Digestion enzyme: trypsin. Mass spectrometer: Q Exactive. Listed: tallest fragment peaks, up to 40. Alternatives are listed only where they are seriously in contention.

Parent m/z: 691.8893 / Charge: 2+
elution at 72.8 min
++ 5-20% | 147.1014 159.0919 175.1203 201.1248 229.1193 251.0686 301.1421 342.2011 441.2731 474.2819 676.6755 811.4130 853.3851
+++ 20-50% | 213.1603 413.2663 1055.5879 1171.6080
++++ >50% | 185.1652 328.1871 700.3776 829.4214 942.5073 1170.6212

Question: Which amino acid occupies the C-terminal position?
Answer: Arginine, R.

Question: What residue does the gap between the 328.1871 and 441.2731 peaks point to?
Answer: A gap of 113.0860 fits leucine or isoleucine (L/I), residue mass 113.0841.

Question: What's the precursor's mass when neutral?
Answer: The neutral mass is 1381.764 Da, from (m/z − 1.00728) × 2.

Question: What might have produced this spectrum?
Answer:
- LVDLLEPEWLR - confident

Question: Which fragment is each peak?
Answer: imm. W (159.0919), y1 (175.1203), a2 (185.1652), int. DL-CO (201.1248), b2 (213.1603), int. DL (229.1193), b3 (328.1871), int. DLL (342.2011), b4 (441.2731), y3 (474.2819), y5 (700.3776), y6-H2O (811.4130), y6 (829.4214), y7 (942.5073), y8 (1055.5879), y9 (1170.6212)

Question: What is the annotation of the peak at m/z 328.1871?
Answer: You are looking at b3 at m/z 328.1871, which corresponds to the first 3 residues (LVD), charge 1+.